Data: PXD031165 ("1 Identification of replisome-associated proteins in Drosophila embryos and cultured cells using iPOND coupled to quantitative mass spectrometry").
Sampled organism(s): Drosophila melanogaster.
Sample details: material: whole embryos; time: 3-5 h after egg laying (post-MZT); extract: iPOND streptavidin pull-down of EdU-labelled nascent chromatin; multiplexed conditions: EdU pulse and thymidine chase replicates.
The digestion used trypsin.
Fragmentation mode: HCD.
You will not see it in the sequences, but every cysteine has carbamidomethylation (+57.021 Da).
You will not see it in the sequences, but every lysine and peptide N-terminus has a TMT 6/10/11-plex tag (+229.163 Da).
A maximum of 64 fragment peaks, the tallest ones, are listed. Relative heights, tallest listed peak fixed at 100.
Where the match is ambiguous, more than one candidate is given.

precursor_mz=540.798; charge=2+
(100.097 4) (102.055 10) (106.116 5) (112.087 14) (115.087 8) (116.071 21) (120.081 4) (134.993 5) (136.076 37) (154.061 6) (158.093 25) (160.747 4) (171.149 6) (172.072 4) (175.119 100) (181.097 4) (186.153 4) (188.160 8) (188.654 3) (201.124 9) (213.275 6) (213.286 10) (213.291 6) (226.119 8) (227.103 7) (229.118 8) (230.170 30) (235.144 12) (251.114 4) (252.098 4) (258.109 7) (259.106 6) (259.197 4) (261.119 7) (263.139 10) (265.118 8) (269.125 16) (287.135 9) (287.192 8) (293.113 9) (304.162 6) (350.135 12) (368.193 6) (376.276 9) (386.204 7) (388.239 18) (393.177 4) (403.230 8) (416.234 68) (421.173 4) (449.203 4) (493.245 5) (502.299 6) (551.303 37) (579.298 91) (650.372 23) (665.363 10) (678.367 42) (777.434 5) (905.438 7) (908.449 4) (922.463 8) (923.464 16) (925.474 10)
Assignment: GEYVVER (prob. 99%)
PTMs: only the fixed ones; Residues whose order the peaks leave open: none
Fragment annotation:
imm(E) 102.055
imm(R-NH3) 112.087
imm(Y) 136.076
y(1)-NH3 158.093
y(1) 175.119
internal VE-CO 201.124
internal VE 229.118
cleaved tag 230.170
internal YV-CO 235.144
a(1) 259.197
internal YV 263.139
internal EY-CO 265.118
y(2)-NH3 287.135
b(1) 287.192
internal EY 293.113
y(2) 304.162
y(3)-NH3 386.204
a(2) 388.239
y(3) 403.230
b(2) 416.234
y(4) 502.299
a(3) 551.303
b(3) 579.298
a(4) 650.372
y(5) 665.363
b(4) 678.367
b(5) 777.434